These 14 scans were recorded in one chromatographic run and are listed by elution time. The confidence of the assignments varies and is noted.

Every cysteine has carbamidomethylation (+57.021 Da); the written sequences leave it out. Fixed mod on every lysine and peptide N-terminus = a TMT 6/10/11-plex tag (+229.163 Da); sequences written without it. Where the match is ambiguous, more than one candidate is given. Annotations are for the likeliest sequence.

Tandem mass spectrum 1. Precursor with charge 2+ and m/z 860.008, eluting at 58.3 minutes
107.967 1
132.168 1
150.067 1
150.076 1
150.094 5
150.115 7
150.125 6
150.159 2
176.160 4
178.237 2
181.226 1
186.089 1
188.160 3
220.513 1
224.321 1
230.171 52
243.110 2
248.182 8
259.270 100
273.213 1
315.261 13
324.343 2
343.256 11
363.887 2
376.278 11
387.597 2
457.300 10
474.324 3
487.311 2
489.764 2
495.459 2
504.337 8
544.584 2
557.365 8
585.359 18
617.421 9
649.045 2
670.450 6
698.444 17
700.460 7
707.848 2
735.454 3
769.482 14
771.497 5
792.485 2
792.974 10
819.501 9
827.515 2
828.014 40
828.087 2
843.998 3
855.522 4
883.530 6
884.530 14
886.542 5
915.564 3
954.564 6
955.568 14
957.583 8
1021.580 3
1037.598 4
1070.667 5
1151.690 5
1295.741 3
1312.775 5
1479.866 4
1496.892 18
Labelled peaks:
- 376.278: y1 +K
- 504.337: y2 +Q
- 617.421: y3 +L
- 343.256: b1 +I
- 457.300: b2 +N
- 585.359: b3 +Q
- 698.444: b4 +L
- 769.482: b5 +A
- 883.530: b6 +N
- 954.564: b7 +A
- 487.311: y2-NH3
- 700.460: y4-CH4SO
- 771.497: y5-CH4SO
- 1037.598: b8-CH4SO
- 315.261: a1
- 557.365: a3
- 670.450: a4
- 827.515: parent-CH4SO++
- 230.171: whole tag
- 828.014: parent-CH4SO++ isotope
- 884.530: b6 isotope
- 955.568: b7 isotope
First choice: INQLANAM[Oxidation]LQK as its M+1 isotope
Confidence in the match: secure

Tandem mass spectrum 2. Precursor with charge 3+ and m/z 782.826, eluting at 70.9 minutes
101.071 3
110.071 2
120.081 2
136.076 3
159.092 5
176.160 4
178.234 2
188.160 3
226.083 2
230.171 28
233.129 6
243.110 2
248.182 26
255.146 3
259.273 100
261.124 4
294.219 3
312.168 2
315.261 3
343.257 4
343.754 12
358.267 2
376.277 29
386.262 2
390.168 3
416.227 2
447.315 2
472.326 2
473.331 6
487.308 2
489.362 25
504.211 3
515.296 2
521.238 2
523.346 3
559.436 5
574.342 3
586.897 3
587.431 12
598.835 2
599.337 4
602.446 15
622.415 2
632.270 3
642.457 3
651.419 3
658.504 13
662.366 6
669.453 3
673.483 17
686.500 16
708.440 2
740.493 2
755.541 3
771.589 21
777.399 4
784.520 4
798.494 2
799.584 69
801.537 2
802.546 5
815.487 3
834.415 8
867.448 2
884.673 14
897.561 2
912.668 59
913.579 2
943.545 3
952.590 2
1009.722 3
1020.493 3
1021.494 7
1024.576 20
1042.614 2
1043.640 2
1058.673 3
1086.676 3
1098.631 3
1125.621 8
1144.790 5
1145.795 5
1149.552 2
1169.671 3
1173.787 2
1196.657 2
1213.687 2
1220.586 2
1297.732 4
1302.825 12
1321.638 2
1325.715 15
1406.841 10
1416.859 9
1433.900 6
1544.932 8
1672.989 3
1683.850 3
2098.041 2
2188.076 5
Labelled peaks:
- 376.277: y1 +K
- 489.362: y2 +L
- 602.446: y3 +I
- 673.483: y4 +A
- 801.537: y5 +Q
- 1043.640: y7 +NQ
- 587.431: b1 +K
- 294.219: b1++
- 686.500: b2 +V
- 343.754: b2++
- 799.584: b3 +I
- 912.668: b4 +I
- 1009.722: b5 +P
- 586.897: b6++ +Y
- 651.419: b7++ +E
- 708.440: b8++ +N
- 358.267: y1-H2O
- 784.520: y5-NH3
- 559.436: a1
- 658.504: a2
- 771.589: a3
- 884.673: a4
- 233.129: int(PY-CO)
- 243.110: int(NQ)
- 261.124: int(PY)
- 390.168: int(PYE)
- 504.211: int(PYEN)
- 632.270: int(PYENQ)
- 101.071: imm. Q
- 136.076: imm. Y
- 230.171: whole tag
- 802.546: y5 isotope
First choice: KVIIPYENQQAILK as its M+2 isotope
Confidence in the match: secure

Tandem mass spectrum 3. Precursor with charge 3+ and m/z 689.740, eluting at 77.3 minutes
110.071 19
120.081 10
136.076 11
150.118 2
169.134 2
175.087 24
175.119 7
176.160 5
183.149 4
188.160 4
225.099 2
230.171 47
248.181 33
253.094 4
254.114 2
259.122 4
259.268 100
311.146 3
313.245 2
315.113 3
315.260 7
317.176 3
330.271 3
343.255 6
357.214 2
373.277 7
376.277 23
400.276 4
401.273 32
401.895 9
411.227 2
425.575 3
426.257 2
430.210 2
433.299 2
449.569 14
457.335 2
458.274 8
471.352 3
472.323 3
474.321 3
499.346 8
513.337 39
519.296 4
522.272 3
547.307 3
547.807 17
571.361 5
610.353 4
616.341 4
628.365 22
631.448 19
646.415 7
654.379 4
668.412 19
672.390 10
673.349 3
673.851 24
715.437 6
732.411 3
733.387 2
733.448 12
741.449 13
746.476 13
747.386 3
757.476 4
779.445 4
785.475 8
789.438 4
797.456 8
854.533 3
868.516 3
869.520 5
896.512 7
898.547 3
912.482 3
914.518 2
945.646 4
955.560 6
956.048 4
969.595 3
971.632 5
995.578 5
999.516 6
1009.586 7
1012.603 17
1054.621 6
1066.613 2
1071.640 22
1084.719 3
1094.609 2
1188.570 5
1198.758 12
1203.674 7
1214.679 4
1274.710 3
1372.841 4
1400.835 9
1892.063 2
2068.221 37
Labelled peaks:
- 175.119: y1 +R
- 631.448: y3 +KV
- 746.476: y4 +N[Deamidated]
- 1071.640: y7 +PVE
- 343.255: b1 +I
- 400.276: b2 +G
- 499.346: b3 +V
- 646.415: b4 +F
- 733.448: b5 +S
- 896.512: b6 +Y
- 995.578: b7 +V
- 1054.621: y7-NH3
- 715.437: b5-H2O
- 315.260: a1
- 471.352: a3
- 868.516: a6
- 120.081: imm. F
- 136.076: imm. Y
- 230.171: whole tag
- 869.520: a6 isotope
First choice: IGVFSYVPVEN[Deamidated]KVR as its M+1 isotope
Confidence in the match: favoured

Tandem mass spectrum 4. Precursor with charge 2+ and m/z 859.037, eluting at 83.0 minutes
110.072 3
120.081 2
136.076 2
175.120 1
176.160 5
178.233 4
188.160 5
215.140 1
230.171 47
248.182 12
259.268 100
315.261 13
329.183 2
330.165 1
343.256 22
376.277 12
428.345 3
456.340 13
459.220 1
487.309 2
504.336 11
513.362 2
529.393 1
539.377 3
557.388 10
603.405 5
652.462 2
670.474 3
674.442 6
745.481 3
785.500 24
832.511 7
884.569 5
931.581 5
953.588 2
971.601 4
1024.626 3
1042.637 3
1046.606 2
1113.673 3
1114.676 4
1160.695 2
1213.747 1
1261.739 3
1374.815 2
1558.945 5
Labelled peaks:
- 376.277: y1 +K
- 504.336: y2 +Q
- 603.405: y3 +V
- 674.442: y4 +A
- 745.481: y5 +A
- 832.511: y6 +S
- 931.581: y7 +V
- 1046.606: y8 +D
- 343.256: b1 +L
- 456.340: b2 +L
- 557.388: b3 +T
- 670.474: b4 +L
- 785.500: b5 +D
- 884.569: b6 +V
- 971.601: b7 +S
- 1042.637: b8 +A
- 1113.673: b9 +A
- 487.309: y2-NH3
- 539.377: b3-H2O
- 652.462: b4-H2O
- 953.588: b7-H2O
- 1024.626: b8-H2O
- 315.261: a1
- 428.345: a2
- 529.393: a3
- 215.140: int(LT)
- 329.183: int(VSAA)
- 330.165: int(TLD)
- 230.171: whole tag
- 1114.676: b9 isotope
First choice: LLTLDVSAAVQK as its M+1 isotope
Confidence in the match: secure

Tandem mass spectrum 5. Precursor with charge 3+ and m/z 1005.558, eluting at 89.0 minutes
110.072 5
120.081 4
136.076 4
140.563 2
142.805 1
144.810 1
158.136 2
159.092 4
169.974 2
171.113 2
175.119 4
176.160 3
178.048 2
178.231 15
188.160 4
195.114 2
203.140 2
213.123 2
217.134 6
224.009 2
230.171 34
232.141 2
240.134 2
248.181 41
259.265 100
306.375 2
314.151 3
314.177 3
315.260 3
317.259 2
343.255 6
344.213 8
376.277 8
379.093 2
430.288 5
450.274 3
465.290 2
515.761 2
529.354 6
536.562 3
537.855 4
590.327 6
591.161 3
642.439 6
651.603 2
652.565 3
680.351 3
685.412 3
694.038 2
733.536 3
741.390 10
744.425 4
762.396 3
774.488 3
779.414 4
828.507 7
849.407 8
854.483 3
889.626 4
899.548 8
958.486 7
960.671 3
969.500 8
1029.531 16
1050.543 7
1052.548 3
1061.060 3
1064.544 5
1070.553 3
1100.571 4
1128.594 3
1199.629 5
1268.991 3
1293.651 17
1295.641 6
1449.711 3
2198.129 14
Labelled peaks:
- 376.277: y1 +K
- 733.536: y2 +K
- 889.626: y4 +GV
- 960.671: y5 +A
- 537.855: y6++ +N
- 343.255: b1 +L
- 430.288: b2 +S
- 529.354: b3 +V
- 642.439: b4 +I
- 828.507: b6 +AD
- 899.548: b7 +A
- 315.260: a1
- 120.081: imm. F
- 159.092: imm. W
- 230.171: whole tag
First choice: LSVIADAM[Oxidation]TTGFWSVDNAGVKK as its M+1 isotope
Confidence in the match: favoured
Alternative assignments: LSVIADAMTTGFW[Oxidation]SVDNAGVKK as its M+1 isotope (outside chance)
The site of the modification is ambiguous.

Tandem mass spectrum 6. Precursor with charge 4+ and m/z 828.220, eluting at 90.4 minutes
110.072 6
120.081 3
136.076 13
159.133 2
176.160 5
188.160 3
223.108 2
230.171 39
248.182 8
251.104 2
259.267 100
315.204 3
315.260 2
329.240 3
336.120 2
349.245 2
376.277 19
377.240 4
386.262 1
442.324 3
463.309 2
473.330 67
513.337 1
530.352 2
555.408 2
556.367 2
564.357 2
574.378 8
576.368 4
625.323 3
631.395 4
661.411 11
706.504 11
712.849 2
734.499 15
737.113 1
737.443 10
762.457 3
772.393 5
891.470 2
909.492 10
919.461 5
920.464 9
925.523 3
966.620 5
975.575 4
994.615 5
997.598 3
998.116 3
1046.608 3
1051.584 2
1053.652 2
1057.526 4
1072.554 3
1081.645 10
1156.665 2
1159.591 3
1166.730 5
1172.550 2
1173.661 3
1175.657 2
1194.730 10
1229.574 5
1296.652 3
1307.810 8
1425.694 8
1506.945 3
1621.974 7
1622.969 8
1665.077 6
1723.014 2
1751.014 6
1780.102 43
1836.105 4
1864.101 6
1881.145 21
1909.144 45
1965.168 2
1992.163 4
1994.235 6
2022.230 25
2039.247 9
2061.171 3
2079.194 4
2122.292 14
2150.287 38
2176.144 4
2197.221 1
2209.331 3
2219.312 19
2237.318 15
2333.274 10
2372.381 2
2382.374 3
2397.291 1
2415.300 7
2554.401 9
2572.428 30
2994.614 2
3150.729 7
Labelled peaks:
- 376.277: y1 +K
- 473.330: y2 +P
- 574.378: y3 +T
- 737.443: y4 +Y
- 909.492: y6 +GD
- 1072.554: y7 +Y
- 1159.591: y8 +S
- 377.240: b1 +F
- 734.499: b2 +K
- 994.615: b4 +PY
- 1081.645: b5 +S
- 1194.730: b6 +L
- 1307.810: b7 +L
- 1665.077: b8 +K
- 1780.102: b9 +D
- 1909.144: b10 +E
- 2022.230: b11 +L
- 2150.287: b12 +Q
- 2237.318: b13 +S
- 2572.428: b16 +YGD
- 556.367: y3-H2O
- 2219.312: b13-H2O
- 2382.374: b14-H2O
- 349.245: a1
- 706.504: a2
- 966.620: a4
- 1053.652: a5
- 1166.730: a6
- 1881.145: a10
- 1994.235: a11
- 2122.292: a12
- 2209.331: a13
- 223.108: int(YS-CO)
- 251.104: int(YS)
- 336.120: int(YGD)
- 120.081: imm. F
- 136.076: imm. Y
- 230.171: whole tag
First choice: FKPYSLLKDELQSYGDYTPK as its M+1 isotope
Confidence in the match: secure

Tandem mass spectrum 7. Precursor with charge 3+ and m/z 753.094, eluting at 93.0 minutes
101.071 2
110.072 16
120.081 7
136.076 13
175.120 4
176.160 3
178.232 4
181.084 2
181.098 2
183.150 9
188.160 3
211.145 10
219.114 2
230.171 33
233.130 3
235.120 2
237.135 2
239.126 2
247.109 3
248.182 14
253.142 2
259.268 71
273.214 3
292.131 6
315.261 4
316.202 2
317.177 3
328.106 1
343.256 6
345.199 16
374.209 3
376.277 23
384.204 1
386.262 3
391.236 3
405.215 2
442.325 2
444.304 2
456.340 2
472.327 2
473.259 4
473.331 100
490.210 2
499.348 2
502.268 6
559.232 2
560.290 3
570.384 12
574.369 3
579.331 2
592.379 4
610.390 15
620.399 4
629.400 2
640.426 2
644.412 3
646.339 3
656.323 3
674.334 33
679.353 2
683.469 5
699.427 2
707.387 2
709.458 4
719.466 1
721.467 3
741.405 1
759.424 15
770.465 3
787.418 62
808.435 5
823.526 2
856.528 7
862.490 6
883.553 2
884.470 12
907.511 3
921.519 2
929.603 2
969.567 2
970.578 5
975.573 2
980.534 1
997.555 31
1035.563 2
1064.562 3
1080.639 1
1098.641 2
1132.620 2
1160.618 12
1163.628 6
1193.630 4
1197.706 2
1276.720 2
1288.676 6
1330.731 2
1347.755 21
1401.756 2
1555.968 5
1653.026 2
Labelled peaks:
- 376.277: y1 +K
- 473.331: y2 +P
- 610.390: y3 +H
- 709.458: y4 +V
- 856.528: y5 +F
- 345.199: b1 +N[Deamidated]
- 473.259: b2 +Q
- 560.290: b3 +S
- 674.334: b4 +N
- 787.418: b5 +L
- 884.470: b6 +P
- 997.555: b7 +L
- 1160.618: b8 +Y
- 1288.676: b9 +Q
- 1401.756: b10 +L
- 592.379: y3-H2O
- 1080.639: y7-NH3
- 656.323: b4-H2O
- 980.534: b7-NH3
- 646.339: a4
- 759.424: a5
- 969.567: a7
- 1132.620: a8
- 183.150: int(LP-CO)
- 211.145: int(LP)
- 235.120: int(HP)
- 237.135: int(VH)
- 292.131: int(YQ)
- 374.209: int(PLY)
- 384.204: int(FVH)
- 405.215: int(LYQ)
- 502.268: int(PLYQ)
- 101.071: imm. Q
- 110.072: imm. H
- 120.081: imm. F
- 136.076: imm. Y
- 230.171: whole tag
First choice: N[Deamidated]QSNLPLYQLFVHPK
Confidence in the match: secure

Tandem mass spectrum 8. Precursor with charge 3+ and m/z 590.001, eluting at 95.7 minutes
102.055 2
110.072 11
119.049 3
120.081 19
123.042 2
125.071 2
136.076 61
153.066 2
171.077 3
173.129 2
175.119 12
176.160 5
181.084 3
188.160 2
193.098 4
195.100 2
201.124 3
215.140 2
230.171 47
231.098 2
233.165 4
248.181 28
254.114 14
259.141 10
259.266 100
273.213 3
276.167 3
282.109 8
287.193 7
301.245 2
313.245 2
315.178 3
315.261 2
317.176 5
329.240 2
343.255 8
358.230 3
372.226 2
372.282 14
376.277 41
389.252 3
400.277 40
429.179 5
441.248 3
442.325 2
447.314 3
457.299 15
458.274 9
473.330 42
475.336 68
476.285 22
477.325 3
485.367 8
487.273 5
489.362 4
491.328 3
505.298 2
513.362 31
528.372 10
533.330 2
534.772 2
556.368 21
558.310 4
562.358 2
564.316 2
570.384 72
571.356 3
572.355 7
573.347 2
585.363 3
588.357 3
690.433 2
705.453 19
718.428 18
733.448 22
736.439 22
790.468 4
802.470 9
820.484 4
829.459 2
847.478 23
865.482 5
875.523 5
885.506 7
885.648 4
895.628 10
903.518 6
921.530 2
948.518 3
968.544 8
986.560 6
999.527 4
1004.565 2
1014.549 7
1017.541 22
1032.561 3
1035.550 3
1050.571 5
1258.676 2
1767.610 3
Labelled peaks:
- 175.119: y1 +R
- 276.167: y2 +T
- 389.252: y3 +L
- 458.274: y4 +S[Dehydrated]
- 571.356: y5 +L
- 718.428: y6 +F
- 847.478: y7 +E
- 948.518: y8 +T
- 1035.550: y9 +S
- 287.193: b1 +G
- 400.277: b2 +L
- 513.362: b3 +I
- 570.384: b4 +G
- 733.448: b5 +Y
- 820.484: b6 +S
- 921.530: b7 +T
- 1050.571: b8 +E
- 259.141: y2-NH3
- 372.226: y3-NH3
- 441.248: y4-NH3
- 829.459: y7-H2O
- 1017.541: y9-H2O
- 802.470: b6-H2O
- 903.518: b7-H2O
- 1032.561: b8-H2O
- 372.282: a2
- 485.367: a3
- 705.453: a5
- 102.055: imm. E
- 120.081: imm. F
- 136.076: imm. Y
- 230.171: whole tag
First choice: GLIGYSTEFLS[Dehydrated]LTR
Confidence in the match: uncertain
Alternative assignments: GLIGYST[Dehydrated]EFLSLTR (outside chance); GLIGYSTE[Dehydrated]FLSLTR (outside chance)
The site of the modification is ambiguous.

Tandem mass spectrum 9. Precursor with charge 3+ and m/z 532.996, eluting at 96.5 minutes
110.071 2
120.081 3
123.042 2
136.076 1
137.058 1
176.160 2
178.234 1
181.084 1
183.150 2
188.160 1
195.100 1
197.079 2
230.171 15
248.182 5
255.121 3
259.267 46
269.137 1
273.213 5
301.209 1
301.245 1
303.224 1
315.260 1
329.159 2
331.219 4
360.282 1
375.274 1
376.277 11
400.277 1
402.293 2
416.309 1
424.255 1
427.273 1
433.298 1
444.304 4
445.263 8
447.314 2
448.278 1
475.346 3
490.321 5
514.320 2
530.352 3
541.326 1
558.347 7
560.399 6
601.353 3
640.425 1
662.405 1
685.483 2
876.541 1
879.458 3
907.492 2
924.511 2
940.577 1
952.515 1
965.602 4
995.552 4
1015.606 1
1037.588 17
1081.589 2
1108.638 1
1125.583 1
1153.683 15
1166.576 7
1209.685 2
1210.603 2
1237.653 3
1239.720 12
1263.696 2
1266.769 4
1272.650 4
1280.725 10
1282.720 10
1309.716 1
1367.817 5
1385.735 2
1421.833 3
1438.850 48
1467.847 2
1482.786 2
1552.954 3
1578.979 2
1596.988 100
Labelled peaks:
- 376.277: y1 +K
- 447.314: y2 +A
- 560.399: y3 +I
- 1153.683: y8
- 1266.769: y9 +I
- 331.219: b1 +T
- 444.304: b2 +I
- 640.425: b4 +PV
- 1037.588: b7 +LFD[Cation:Na]
- 303.224: a1
- 416.309: a2
- 1596.988: parent
- 120.081: imm. F
- 230.171: whole tag
First choice: TIPVLFDIAK with a sodium ion in place of a proton (+21.982 Da) (unlocalised)
Confidence in the match: probable

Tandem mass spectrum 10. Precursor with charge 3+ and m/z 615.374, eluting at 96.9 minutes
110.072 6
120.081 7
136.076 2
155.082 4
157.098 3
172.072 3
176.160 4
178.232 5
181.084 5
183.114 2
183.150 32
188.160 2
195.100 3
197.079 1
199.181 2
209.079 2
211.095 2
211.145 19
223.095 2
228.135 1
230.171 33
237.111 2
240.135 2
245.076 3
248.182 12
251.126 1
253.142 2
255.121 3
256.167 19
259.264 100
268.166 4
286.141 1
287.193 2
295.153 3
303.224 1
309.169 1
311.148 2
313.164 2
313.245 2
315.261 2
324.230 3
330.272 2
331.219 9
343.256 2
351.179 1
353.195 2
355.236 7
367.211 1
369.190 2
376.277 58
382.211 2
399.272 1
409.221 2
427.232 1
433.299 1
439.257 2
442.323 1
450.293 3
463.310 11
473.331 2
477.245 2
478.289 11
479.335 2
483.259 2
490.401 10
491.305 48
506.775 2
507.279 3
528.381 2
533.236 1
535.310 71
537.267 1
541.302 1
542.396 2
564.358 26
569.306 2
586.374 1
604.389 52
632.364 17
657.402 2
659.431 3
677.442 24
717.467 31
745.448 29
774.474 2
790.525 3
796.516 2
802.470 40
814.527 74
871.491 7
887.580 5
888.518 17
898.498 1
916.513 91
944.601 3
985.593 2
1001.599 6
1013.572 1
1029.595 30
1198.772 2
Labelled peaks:
- 376.277: y1 +K
- 491.305: y2 +D
- 604.389: y3 +I
- 717.467: y4 +L
- 814.527: y5 +P
- 331.219: b1 +T
- 478.289: b2 +F
- 535.310: b3 +G
- 632.364: b4 +P
- 745.448: b5 +L
- 802.470: b6 +G
- 916.513: b7 +N
- 1029.595: b8 +L
- 586.374: y3-H2O
- 796.516: y5-H2O
- 898.498: b7-H2O
- 303.224: a1
- 450.293: a2
- 774.474: a6
- 888.518: a7
- 1001.599: a8
- 155.082: int(GP)
- 172.072: int(GN)
- 183.150: int(PL-CO)
- 211.145: int(PL)
- 228.135: int(NL)
- 268.166: int(GPL)
- 324.230: int(LPL)
- 382.211: int(PLGN)
- 439.257: int(PLID)
- 120.081: imm. F
- 230.171: whole tag
First choice: TFGPLGNLPLIDK as its M+1 isotope
Confidence in the match: secure

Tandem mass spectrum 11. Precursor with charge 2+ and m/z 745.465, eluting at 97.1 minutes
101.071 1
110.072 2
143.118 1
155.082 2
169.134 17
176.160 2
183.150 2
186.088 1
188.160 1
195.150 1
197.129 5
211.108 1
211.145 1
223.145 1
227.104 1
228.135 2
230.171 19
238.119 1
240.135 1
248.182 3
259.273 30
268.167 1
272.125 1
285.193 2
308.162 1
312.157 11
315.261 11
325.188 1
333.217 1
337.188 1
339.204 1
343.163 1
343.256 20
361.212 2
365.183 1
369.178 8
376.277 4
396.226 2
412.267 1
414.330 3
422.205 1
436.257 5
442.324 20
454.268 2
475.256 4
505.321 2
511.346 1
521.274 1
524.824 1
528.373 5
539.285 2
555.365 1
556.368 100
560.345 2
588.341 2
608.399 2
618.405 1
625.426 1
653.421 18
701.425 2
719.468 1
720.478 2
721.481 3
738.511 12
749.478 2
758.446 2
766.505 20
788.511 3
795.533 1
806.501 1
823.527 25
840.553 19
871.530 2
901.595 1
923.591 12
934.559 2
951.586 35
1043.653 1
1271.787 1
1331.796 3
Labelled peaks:
- 376.277: y1 +K
- 505.321: y2 +E
- 618.405: y3 +I
- 788.511: y5 +GL
- 901.595: y6 +L
- 361.212: b1 +M
- 475.256: b2 +N
- 588.341: b3 +I
- 701.425: b4 +L
- 758.446: b5 +G
- 871.530: b6 +L
- 333.217: a1
- 560.345: a3
- 230.171: whole tag
First choice: MNILGLIEK as its M+1 isotope
Confidence in the match: probable

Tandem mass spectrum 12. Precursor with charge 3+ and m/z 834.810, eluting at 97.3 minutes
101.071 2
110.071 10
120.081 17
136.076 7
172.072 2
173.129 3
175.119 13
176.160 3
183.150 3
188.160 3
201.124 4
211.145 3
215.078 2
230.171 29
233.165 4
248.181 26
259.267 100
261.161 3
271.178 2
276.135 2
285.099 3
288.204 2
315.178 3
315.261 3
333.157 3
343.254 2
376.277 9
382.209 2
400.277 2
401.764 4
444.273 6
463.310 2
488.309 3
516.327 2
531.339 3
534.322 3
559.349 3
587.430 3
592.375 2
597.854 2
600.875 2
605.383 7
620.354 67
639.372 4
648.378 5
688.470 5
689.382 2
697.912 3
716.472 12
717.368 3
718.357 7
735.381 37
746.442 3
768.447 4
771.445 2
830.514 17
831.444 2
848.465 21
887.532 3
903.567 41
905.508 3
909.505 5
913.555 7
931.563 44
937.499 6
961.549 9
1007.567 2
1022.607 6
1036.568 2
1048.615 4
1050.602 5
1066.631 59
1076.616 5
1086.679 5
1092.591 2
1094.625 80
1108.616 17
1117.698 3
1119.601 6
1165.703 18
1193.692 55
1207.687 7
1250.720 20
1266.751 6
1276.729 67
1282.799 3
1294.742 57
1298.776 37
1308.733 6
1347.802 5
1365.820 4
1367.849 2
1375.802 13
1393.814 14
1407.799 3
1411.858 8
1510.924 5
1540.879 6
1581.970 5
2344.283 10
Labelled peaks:
- 175.119: y1 +R
- 288.204: y2 +L
- 620.354: y5 +GFQ
- 735.381: y6 +N[Deamidated]
- 848.465: y7 +L
- 961.549: y8 +L
- 1108.616: y9 +F
- 1207.687: y10 +V
- 1308.733: y11 +T
- 1407.799: y12 +V
- 587.430: b1 +K
- 716.472: b2 +E
- 830.514: b3 +N
- 931.563: b4 +T
- 1094.625: b5 +Y
- 1193.692: b6 +V
- 1294.742: b7 +T
- 1393.814: b8 +V
- 1540.879: b9 +F
- 271.178: y2-NH3
- 718.357: y6-NH3
- 831.444: y7-NH3
- 913.555: b4-H2O
- 1076.616: b5-H2O
- 1276.729: b7-H2O
- 1375.802: b8-H2O
- 688.470: a2
- 903.567: a4
- 1066.631: a5
- 1165.703: a6
- 1266.751: a7
- 1365.820: a8
- 173.129: int(VT-CO)
- 201.124: int(VT)
- 233.165: int(FL-CO)
- 261.161: int(FL)
- 276.135: int(FQ)
- 333.157: int(GFQ)
- 101.071: imm. Q
- 120.081: imm. F
- 136.076: imm. Y
- 230.171: whole tag
First choice: KENTYVTVFLLN[Deamidated]GFQLR as its M+1 isotope
Confidence in the match: probable

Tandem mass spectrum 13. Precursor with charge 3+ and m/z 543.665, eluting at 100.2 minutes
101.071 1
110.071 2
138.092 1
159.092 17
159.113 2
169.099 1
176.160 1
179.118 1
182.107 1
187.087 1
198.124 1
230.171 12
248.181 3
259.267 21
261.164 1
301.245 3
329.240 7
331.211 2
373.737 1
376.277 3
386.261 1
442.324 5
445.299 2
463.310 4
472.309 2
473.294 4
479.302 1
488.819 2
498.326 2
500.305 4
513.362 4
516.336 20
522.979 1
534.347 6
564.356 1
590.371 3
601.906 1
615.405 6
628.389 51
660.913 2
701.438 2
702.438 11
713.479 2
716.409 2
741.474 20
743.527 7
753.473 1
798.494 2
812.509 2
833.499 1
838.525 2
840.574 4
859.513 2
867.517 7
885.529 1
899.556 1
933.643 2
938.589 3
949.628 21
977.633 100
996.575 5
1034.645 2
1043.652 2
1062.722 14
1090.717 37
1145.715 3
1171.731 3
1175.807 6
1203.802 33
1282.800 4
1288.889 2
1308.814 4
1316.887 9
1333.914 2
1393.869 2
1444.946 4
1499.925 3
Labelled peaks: none
First choice: no peptide assigned

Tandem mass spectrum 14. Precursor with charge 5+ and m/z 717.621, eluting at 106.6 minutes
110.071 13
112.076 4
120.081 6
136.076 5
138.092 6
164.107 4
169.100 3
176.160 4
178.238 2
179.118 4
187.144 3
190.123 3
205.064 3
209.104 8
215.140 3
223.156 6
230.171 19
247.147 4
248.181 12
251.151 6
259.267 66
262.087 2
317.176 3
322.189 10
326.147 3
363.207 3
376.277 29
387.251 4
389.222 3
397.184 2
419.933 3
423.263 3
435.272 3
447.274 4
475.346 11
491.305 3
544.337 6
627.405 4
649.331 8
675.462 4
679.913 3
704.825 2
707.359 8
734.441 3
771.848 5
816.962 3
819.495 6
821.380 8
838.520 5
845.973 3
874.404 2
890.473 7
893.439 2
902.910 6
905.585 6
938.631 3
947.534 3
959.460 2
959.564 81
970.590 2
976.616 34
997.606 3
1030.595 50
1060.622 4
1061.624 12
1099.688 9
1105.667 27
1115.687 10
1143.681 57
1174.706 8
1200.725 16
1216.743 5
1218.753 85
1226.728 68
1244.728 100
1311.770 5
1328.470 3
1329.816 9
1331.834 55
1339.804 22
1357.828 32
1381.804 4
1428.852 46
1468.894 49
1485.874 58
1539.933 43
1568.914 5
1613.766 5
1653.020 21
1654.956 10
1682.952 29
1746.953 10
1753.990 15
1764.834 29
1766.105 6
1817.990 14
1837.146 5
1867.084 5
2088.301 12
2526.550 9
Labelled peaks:
- 376.277: y1 +K
- 491.305: y2 +D
- 905.585: y4 +GK
- 976.616: y5 +A
- 1105.667: y6 +E
- 1218.753: y7 +L
- 1331.834: y8 +I
- 1468.894: y9 +H
- 1539.933: y10 +A
- 1653.020: y11 +I
- 1766.105: y12 +L
- 1837.146: y13 +A
- 387.251: b3++ +KGE
- 959.564: b5 +AD
- 1030.595: b6 +A
- 1143.681: b7 +I
- 1244.728: b8 +T
- 1428.852: b10 +IA
- 1485.874: b11 +G
- 816.962: b12++ +M[Oxidation]
- 1746.953: b14 +GG
- 1817.990: b15 +A
- 544.337: y6-H2O++
- 1226.728: b8-H2O
- 1339.804: b9-H2O
- 734.441: b11-H2O++
- 1568.914: b12-CH4SO
- 1682.952: b14-CH4SO
- 1753.990: b15-CH4SO
- 1867.084: b16-CH4SO
- 1115.687: a7
- 1216.743: a8
- 187.144: int(IT-CO)
- 205.064: int(GM[Oxidation])
- 209.104: int(AH)
- 215.140: int(IT)
- 223.156: int(HI-CO)
- 251.151: int(HI)
- 262.087: int(GM[Oxidation]G)
- 322.189: int(IAH)
- 435.272: int(LIAH)
- 110.071: imm. H
- 230.171: whole tag
First choice: KGEADAITIAGM[Oxidation]GGALIAHILEAGKDK as its M+1 isotope
Confidence in the match: secure

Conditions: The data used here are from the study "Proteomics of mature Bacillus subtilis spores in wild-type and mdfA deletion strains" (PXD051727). Sampled organism(s): Bacillus subtilis PY79. Proteins were digested with trypsin. MS instrument: Orbitrap Fusion.